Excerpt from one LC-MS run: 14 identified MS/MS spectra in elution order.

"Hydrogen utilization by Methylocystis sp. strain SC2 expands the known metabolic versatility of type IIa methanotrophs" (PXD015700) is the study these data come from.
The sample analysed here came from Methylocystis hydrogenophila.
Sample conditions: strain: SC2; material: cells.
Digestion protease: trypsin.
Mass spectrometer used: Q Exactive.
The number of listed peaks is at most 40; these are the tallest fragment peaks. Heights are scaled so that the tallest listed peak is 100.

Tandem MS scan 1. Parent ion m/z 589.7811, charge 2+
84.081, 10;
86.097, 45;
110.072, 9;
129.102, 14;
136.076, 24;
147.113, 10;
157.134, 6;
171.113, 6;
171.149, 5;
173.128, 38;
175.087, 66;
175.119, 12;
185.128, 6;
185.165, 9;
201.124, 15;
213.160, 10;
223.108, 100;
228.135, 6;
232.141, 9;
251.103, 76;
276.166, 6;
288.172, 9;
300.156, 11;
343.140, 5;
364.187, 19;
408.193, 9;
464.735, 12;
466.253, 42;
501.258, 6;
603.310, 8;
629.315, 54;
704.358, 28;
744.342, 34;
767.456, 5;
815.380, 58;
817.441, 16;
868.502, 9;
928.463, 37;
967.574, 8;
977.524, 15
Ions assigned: y1 +R (175.119), y2 +G (232.141), y4 +PH (466.253), y5 +Y (629.315), y6 +D (744.342), y7 +A (815.380), y7²⁺ (408.193), y8 +L (928.463), y8²⁺ (464.735), b2 +SY (251.103), b3 +L (364.187), a2 (223.108), internal LA-CO (157.134), internal LA (185.128), internal LAD (300.156), imm L/I (86.097), imm H (110.072), imm Y (136.076)
Likeliest peptide: SYLADYPHGR (prob. 99%)
Mods: none | Formula: C53H75N15O16

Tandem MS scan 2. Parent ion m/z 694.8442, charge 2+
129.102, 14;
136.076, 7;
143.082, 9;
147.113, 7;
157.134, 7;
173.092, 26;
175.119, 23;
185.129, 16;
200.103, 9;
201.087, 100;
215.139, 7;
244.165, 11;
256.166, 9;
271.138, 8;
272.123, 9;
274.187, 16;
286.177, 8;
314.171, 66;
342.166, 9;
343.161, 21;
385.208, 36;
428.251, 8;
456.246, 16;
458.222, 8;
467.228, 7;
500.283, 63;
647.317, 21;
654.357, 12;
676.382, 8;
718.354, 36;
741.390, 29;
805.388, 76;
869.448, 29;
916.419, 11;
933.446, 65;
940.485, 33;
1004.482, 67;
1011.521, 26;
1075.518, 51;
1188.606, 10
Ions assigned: y1 +R (175.119), y2 +V (274.187), y4 +PE (500.283), y5 +M[Oxidation] (647.317), y6 +A (718.354), y7 +S (805.388), y8 +Q (933.446), y8²⁺ (467.228), y9 +A (1004.482), y10 +A (1075.518), y11 +I (1188.606), b2 +AE (201.087), b3 +I (314.171), b4 +A (385.208), b5 +A (456.246), y6-CH4SO (654.357), y7-CH4SO (741.390), y8-CH4SO (869.448), y8-NH3 (916.419), y8-H2O²⁺ (458.222), y9-CH4SO (940.485), y10-CH4SO (1011.521), a2 (173.092), a3 (286.177), a5 (428.251), internal AA (143.082), internal IA-CO (157.134), internal IA (185.129), internal AQ (200.103), internal IAA (256.166), internal AAQ (271.138)
Likeliest peptide: AEIAAQSAM[Oxidation]PEVR (prob. 99%)
Mods: oxidation on M9 | Formula: C57H97N17O21S | Protein: Parvulin-like PPIase (F7D13_15210, A0ABX6EKK5)

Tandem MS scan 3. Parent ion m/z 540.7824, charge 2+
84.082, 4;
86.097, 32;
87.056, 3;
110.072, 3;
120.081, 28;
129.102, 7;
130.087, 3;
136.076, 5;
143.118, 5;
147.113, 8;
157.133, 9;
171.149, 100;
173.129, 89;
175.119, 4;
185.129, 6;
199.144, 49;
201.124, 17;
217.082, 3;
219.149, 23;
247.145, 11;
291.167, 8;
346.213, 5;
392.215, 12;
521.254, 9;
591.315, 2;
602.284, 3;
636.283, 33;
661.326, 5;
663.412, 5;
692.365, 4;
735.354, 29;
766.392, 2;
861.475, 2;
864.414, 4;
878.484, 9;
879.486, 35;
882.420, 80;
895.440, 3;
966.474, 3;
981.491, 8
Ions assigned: y1 +K (147.113), y3 +GS (291.167), y4 +T (392.215), y5 +E (521.254), y6 +D (636.283), y7 +V (735.354), y8 +F (882.420), y9 +V (981.491), b2 +VV (199.144), b3 +F (346.213), y1-H2O (129.102), y1-NH3 (130.087), y8-H2O (864.414), a2 (171.149), internal VF-CO (219.149), internal VF (247.145), imm K-NH3 (84.082), imm F (120.081)
Likeliest peptide: VVFVDETGSK (prob. 99%)
Mods: none | Formula: C48H77N11O17

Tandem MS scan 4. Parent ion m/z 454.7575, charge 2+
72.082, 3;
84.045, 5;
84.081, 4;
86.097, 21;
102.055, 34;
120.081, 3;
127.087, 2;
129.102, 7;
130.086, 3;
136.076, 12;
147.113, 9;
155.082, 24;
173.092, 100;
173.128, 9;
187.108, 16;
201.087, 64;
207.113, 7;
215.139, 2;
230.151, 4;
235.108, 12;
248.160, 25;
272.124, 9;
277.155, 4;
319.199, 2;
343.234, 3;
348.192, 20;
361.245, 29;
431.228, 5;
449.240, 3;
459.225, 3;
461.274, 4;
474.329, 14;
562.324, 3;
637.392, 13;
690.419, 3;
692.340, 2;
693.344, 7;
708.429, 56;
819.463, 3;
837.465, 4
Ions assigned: y1 +K (147.113), y2 +T (248.160), y3 +L (361.245), y4 +I (474.329), y5 +Y (637.392), y5²⁺ (319.199), y6 +A (708.429), y7 +E (837.465), b2 +AE (201.087), b3 +A (272.124), y1-H2O (129.102), y1-NH3 (130.086), y2-H2O (230.151), y3-H2O (343.234), y6-H2O (690.419), y7-H2O (819.463), a2 (173.092), internal AY-CO (207.113), internal LT (215.139), internal AY (235.108), internal YI (277.155), internal AYI (348.192), internal AYIL (461.274), imm E-H2O (84.045), imm K-NH3 (84.081), imm L/I (86.097), imm E (102.055), imm Y (136.076)
Likeliest peptide: AEAYILTK (prob. 99%)
Mods: none | Formula: C42H69N9O13

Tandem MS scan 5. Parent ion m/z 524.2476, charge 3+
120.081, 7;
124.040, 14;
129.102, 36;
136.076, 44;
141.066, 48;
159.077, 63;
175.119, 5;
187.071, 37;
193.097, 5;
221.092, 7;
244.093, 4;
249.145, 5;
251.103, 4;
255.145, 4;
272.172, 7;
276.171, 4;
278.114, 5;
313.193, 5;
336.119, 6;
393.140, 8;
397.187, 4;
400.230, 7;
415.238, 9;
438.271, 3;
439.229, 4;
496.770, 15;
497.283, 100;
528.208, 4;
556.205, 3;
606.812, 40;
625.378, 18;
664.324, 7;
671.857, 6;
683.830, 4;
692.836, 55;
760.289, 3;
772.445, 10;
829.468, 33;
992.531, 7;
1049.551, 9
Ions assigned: y1 +R (175.119), y2 +P (272.172), y4 +GA (400.230), y5 +P (497.283), y5²⁺ (249.145), y6 +K (625.378), y6²⁺ (313.193), y7 +F (772.445), y8 +G (829.468), y8²⁺ (415.238), y9 +Y (992.531), y9²⁺ (496.770), y10 +G (1049.551), y11²⁺ +Y (606.812), y12²⁺ +D (664.324), y13²⁺ +G (692.836), b2 +GE (187.071), b3 +G (244.093), y2-NH3 (255.145), y13-H2O²⁺ (683.830), a2 (159.077), internal YG-CO (193.097), internal YG (221.092), internal FK (276.171), internal GYG (278.114), internal GDY (336.119), internal GDYG (393.140), imm F (120.081), imm Y (136.076)
Likeliest peptide: GEGDYGYGFKPGAPR (prob. 99%)
Mods: none | Formula: C71H99N19O22

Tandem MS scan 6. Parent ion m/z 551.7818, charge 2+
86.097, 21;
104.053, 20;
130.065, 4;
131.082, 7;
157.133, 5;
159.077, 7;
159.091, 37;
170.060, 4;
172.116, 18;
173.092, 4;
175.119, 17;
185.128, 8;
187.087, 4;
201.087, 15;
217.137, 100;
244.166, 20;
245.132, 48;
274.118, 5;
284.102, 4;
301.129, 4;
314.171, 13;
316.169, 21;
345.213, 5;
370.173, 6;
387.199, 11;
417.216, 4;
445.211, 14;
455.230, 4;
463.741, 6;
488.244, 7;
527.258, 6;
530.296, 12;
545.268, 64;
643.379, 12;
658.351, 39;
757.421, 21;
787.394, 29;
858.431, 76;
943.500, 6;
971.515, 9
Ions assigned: y1 +R (175.119), y3 +PD (387.199), y4 +T (488.244), y5 +G (545.268), y6 +I (658.351), y7 +E (787.394), y8 +A (858.431), y9 +L (971.515), b2 +ML (245.132), b3 +A (316.169), b4 +E (445.211), y3-NH3 (370.173), y5-H2O (527.258), a2 (217.137), a4 (417.216), internal GT-CO (131.082), internal LA-CO (157.133), internal GT (159.077), internal AE-CO (173.092), internal LA (185.128), internal AE (201.087), internal LAE (314.171), imm L/I (86.097), imm M (104.053)
Likeliest peptide: MLAEIGTPDR (prob. 99%)
Mods: none | Formula: C46H79N13O16S

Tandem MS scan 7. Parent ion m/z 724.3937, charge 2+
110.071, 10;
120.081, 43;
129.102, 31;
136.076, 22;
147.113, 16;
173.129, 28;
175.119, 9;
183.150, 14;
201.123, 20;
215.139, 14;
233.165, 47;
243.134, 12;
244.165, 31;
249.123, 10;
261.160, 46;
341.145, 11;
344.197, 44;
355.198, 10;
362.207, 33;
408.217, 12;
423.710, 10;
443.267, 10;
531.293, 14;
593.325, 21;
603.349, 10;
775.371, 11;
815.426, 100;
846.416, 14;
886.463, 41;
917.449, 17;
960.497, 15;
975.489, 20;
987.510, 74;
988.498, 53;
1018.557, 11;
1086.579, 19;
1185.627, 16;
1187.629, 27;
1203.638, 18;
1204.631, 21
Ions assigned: y1 +K (147.113), y5 (603.349), y7 +PD (815.426), y7²⁺ (408.217), y8 +A (886.463), y9 +T (987.510), y10 +V (1086.579), y11 +T (1187.629), b2 +LF (261.160), b3 +T (362.207), y1-H2O (129.102), b3-H2O (344.197), b4-H2O (443.267), a2 (233.165), internal TV-CO (173.129), internal TV (201.123), internal FT (249.123), internal PDQ (341.145), imm F (120.081)
Likeliest peptide: LFTVTAPDQTVQK (prob. 99%)
Mods: none | Formula: C65H106N16O21 | Protein: Putrescine-binding periplasmic protein (EHO51_05695, A0A3G8M548)

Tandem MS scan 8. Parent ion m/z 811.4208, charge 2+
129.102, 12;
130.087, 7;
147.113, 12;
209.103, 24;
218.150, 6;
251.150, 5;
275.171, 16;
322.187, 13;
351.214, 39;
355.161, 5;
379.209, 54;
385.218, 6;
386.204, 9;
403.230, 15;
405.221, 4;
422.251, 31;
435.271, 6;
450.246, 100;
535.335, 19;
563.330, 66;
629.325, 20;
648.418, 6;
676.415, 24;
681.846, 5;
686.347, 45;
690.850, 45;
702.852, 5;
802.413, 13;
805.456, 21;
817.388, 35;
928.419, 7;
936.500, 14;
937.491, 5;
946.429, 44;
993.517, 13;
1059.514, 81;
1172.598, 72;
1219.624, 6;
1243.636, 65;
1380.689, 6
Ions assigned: y1 +K (147.113), y2 +A (218.150), y3 +G (275.171), y4 +Q (403.230), y6 +PE (629.325), y7 +G (686.347), y8 +M (817.388), y9 +E (946.429), y10 +I (1059.514), y11 +I (1172.598), y12 +A (1243.636), y13 +H (1380.689), y13²⁺ (690.850), b4 (379.209), b5 +A (450.246), b6 +I (563.330), b7 +I (676.415), b8 +E (805.456), b9 +M (936.500), b10 +G (993.517), b12 +PE (1219.624), b14²⁺ +QG (702.852), y1-H2O (129.102), y1-NH3 (130.087), y4-H2O (385.218), y4-NH3 (386.204), y9-H2O (928.419), y13-H2O²⁺ (681.846), a4 (351.214), a5 (422.251), a6 (535.335), a7 (648.418), precursor-H2O²⁺ (802.413), internal HA (209.103), internal LH (251.150), internal LHA (322.187), internal PEQ (355.161), internal LHAI (435.271)
Likeliest peptide: AGLHAIIEMGPEQGAK (prob. 99%)
Mods: none | Formula: C70H116N20O22S | Protein: Formylmethanofuran--tetrahydromethanopterin formyltransferase (fhcD, A0ABX6ELI2)

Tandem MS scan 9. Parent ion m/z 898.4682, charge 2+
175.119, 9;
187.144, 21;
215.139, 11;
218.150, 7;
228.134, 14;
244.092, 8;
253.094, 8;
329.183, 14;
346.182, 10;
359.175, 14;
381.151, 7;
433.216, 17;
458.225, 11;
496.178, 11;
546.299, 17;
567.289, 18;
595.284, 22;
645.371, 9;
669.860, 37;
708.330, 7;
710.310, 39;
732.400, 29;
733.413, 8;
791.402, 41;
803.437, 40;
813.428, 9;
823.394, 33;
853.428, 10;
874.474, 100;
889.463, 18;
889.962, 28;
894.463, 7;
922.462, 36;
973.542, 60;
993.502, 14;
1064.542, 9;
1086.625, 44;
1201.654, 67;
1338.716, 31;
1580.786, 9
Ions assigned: y1 +R (175.119), y3 +GN (346.182), y4 +S (433.216), y5 +L (546.299), y6 +V (645.371), y7 +S (732.400), y8 +A (803.437), y9 +A (874.474), y10 +V (973.542), y11 +L (1086.625), y12 +D (1201.654), y13 +H (1338.716), y13²⁺ (669.860), y15²⁺ +NE (791.402), b2 +TI (215.139), b3 +N (329.183), b4 +E (458.225), b5 +H (595.284), b6 +D (710.310), b7 +L (823.394), b8 +V (922.462), b9 +A (993.502), b10 +A (1064.542), b11-H2O²⁺ (567.289), a2 (187.144), a8 (894.463), precursor-H2O²⁺ (889.463), precursor-NH3²⁺ (889.962), internal IN (228.134), internal NE (244.092), internal HD (253.094), internal NEH (381.151), internal NEHD (496.178)
Likeliest peptide: TINEHDLVAASVLSGNR (prob. 99%)
Mods: none | Formula: C75H126N24O27 | Protein: Aconitate hydratase (acnA, A0ABX6EJ83)

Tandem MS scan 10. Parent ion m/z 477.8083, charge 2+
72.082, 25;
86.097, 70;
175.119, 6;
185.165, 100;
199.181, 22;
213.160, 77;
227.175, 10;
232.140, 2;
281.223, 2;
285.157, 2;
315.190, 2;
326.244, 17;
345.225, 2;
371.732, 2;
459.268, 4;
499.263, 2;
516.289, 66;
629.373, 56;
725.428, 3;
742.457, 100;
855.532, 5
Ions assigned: y1 +R (175.119), y2 +G (232.140), y3 +L (345.225), y4 +N (459.268), y5 +G (516.289), y6 +I (629.373), y6²⁺ (315.190), y7 +L (742.457), y7²⁺ (371.732), b2 +VI (213.160), b3 +L (326.244), y5-NH3 (499.263), y7-NH3 (725.428), a2 (185.165), internal IL-CO (199.181), internal IL (227.175), internal IGN (285.157), imm V (72.082), imm L/I (86.097)
Likeliest peptide: VILIGNLGR (prob. 99%)
Mods: none | Formula: C43H79N13O11 | Protein: Single-stranded DNA-binding protein (ssb, A0ABX6EFI9)

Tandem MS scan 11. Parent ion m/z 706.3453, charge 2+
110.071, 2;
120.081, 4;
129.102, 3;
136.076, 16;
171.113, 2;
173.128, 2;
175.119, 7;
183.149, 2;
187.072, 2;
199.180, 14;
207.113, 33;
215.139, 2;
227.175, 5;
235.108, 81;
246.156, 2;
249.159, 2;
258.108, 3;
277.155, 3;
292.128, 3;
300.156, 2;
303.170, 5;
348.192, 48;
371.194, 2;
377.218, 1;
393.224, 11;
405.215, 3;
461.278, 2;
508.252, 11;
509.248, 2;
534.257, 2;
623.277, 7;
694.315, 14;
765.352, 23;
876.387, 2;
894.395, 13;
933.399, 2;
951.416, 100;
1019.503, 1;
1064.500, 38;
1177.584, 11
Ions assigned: y1 +R (175.119), y2 +A (246.156), y3 +F (393.224), y4 +D (508.252), y5 +D (623.277), y6 +A (694.315), y7 +A (765.352), y8 +E (894.395), y9 +G (951.416), y10 +I (1064.500), y11 +L (1177.584), b2 +AY (235.108), b3 +L (348.192), b4 +I (461.278), y8-H2O (876.387), y9-H2O (933.399), a2 (207.113), internal IG (171.113), internal GE (187.072), internal LI-CO (199.180), internal LI (227.175), internal YL-CO (249.159), internal GEA (258.108), internal YL (277.155), internal IGE (300.156), internal IGEA (371.194), imm F (120.081), imm Y (136.076)
Likeliest peptide: AYLIGEAADDFAR (prob. 99%)
Mods: none | Formula: C63H94N16O21 | Protein: UDP-N-acetylmuramoylalanine--D-glutamate ligase (murD, A0ABX6EP50)

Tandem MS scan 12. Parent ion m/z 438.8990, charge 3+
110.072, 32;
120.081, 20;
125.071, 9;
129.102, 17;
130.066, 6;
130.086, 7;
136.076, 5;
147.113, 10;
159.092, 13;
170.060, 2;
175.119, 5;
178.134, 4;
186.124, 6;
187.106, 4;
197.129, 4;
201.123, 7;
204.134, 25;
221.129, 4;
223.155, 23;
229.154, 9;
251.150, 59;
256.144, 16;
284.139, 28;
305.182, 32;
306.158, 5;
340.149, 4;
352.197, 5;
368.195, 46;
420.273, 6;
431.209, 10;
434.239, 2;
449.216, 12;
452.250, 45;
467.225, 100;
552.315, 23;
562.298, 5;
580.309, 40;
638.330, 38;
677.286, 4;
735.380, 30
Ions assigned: y1 +K (147.113), y2 +G (204.134), y3 +T (305.182), y4 +F (452.250), y5 +W (638.330), y6 +P (735.380), y6²⁺ (368.195), b2 +HL (251.150), b3 +T (352.197), b4 +D (467.225), b5 +I (580.309), y1-H2O (129.102), y1-NH3 (130.086), y2-H2O (186.124), y2-NH3 (187.106), y4-H2O (434.239), b4-H2O (449.216), b5-H2O (562.298), a2 (223.155), a5 (552.315), internal PW-CO (256.144), internal PW (284.139), internal PWF (431.209), imm H (110.072), imm F (120.081), imm W (159.092)
Likeliest peptide: HLTDIPWFTGK (prob. 99%)
Mods: none | Formula: C63H91N15O16

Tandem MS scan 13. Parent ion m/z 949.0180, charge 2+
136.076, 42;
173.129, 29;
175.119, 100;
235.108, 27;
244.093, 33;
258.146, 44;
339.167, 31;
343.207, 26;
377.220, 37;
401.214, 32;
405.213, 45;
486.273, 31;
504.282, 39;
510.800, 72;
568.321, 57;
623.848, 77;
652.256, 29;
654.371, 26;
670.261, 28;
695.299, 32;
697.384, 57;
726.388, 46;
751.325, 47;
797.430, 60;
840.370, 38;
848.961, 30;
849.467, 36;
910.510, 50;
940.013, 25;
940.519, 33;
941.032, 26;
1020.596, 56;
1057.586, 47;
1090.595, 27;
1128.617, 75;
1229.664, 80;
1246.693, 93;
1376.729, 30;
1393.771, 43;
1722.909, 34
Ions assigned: y1 +R (175.119), y3 +PE (401.214), y5 +PR (654.371), y9 (1020.596), y9²⁺ (510.800), y11 +PE (1246.693), y11²⁺ (623.848), y12 +F (1393.771), y12²⁺ (697.384), y15²⁺ +GFV (848.961), b3 +SLG (258.146), b4 +F (405.213), b5 +V (504.282), b16 (1722.909), y11-NH3 (1229.664), y12-NH3 (1376.729), b5-H2O (486.273), a2 (173.129), a4 (377.220), precursor-H2O²⁺ (940.013), y15²⁺ 13C (849.467), precursor-H2O²⁺ 13C (940.519)
Likeliest peptide: SLGFVFPEGPVLPRPER (prob. 99%)
Mods: none | Formula: C89H137N23O23 | Protein: ATP-dependent Clp protease ATP-binding subunit ClpA (clpA, A0ABX6EH39)

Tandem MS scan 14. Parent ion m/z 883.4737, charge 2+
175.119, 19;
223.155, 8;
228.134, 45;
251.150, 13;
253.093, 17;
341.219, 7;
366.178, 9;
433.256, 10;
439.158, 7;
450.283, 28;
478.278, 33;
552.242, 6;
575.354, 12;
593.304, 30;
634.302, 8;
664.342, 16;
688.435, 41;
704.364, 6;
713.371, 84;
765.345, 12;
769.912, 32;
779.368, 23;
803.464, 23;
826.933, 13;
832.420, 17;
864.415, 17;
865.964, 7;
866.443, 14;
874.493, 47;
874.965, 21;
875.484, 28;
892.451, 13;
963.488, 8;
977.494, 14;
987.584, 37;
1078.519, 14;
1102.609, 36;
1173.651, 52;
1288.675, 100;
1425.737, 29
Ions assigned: y1 +R (175.119), y5 (575.354), y6 +L (688.435), y7 +D (803.464), y8 +A (874.493), y9 +L (987.584), y10 +D (1102.609), y11 +A (1173.651), y12 +D (1288.675), y13 +H (1425.737), y13²⁺ (713.371), y14²⁺ +L (769.912), y15²⁺ +N (826.933), b2 +LN (228.134), b3 +L (341.219), b4 +H (478.278), b5 +D (593.304), b6 +A (664.342), b7 +D (779.368), b8 +L (892.451), b9 +A (963.488), b10 +D (1078.519), y13-H2O²⁺ (704.364), a4 (450.283), precursor-NH3²⁺ (874.965), internal LH-CO (223.155), internal LH (251.150), internal HD (253.093), internal LHD (366.178), internal HDAD (439.158)
Likeliest peptide: LNLHDADLADLSSLLR (prob. 99%)
Mods: none | Formula: C76H128N22O26 | Protein: GDP-mannose 4,6-dehydratase (gmd, A0A3G8M7U0)